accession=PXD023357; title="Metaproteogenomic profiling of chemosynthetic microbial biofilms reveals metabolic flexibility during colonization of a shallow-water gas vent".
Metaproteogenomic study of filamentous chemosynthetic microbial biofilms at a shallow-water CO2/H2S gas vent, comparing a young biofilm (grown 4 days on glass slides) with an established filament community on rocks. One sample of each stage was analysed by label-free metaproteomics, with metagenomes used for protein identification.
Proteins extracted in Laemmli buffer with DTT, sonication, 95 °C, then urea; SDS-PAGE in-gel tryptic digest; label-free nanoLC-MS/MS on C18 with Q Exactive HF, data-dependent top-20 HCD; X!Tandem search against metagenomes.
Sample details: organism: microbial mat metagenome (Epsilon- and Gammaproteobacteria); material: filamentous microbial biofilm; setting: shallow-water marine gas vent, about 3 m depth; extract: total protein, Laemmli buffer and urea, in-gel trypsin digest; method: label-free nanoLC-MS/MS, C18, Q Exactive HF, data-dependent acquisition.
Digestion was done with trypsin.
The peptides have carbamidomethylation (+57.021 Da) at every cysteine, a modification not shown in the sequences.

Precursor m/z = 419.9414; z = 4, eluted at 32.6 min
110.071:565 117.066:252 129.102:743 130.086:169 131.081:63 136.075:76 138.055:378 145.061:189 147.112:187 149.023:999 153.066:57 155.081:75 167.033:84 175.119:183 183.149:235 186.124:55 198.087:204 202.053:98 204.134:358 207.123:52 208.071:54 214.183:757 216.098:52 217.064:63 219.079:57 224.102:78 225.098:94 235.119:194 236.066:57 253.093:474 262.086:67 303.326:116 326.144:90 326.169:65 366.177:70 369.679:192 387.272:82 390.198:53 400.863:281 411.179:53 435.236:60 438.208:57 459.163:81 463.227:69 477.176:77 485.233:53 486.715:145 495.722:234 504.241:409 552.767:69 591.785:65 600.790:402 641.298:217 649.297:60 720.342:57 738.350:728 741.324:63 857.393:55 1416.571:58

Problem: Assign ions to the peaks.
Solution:
ion	m/z
y1	147.112
y2	204.134
y4	390.198
y6	504.241
y7	641.298
y8	738.350
y8^2	369.679
y9^2	438.208
y10^2	495.722
y12^2	600.790
y12^3	400.863
b2	145.061
b3	216.098
b5	477.176
y1-18	129.102
y1-17	130.086
y2-18	186.124
y8-18	720.342
y9-18	857.393
y10-18^2	486.715
y12-18^2	591.785
y13-17^2	649.297
b3-18	198.087
b5-18	459.163
a2	117.066
internal HP-28	207.123
internal AM(ox)	219.079
internal DH-28	225.098
internal HP	235.119
internal DH	253.093
internal M(ox)N	262.086
internal PID	326.169
internal IDH	366.177
internal PIDH	463.227
immonium H	110.071

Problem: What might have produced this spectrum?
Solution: GSAM(ox)NPIDHPHGGGEGK
Probability: 99%
Could also be: none in contention

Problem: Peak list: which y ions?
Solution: y1, y2, y4, y6, y7, y8, y9, y10 and y12.

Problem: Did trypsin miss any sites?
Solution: Missed cleavages: none.